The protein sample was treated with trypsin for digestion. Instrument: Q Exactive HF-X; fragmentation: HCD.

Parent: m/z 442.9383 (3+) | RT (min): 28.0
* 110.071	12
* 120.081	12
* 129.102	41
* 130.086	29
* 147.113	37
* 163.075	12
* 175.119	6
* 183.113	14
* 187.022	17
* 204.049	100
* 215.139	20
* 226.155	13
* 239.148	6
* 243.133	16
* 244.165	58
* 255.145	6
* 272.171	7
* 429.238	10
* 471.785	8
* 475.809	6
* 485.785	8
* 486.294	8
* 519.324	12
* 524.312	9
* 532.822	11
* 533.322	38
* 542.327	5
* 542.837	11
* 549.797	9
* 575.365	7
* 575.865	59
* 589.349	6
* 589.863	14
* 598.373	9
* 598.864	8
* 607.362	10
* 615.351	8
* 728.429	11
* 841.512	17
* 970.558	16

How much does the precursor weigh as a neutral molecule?
The neutral mass is 1325.793 Da, from (m/z − 1.00728) × 3.

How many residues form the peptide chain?
11 residues in total.

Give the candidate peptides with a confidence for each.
{"IEIAHRHLIPK": "99%"}

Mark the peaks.
110.071 imm(H) | 129.102 y1-H2O | 130.086 y1-NH3 | 147.113 y1 | 215.139 a2 | 226.155 y2-H2O | 243.133 b2 | 244.165 y2 | 429.238 b7 2+ | 485.785 b8 2+ | 486.294 y8 2+ | 533.322 b9-H2O 2+ | 542.327 b9 2+ | 542.837 y9 2+ | 607.362 y10 2+ | 970.558 b8

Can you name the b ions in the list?
b2, b7, b8 and b9.

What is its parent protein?
Lon protease homolog 2, peroxisomal (Lonp2, Q9DBN5), residues 519 to 529.

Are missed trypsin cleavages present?
1, located after R6.

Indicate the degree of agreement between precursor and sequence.
By calculation the m/z is 442.9383, which means an error of -0.1 ppm.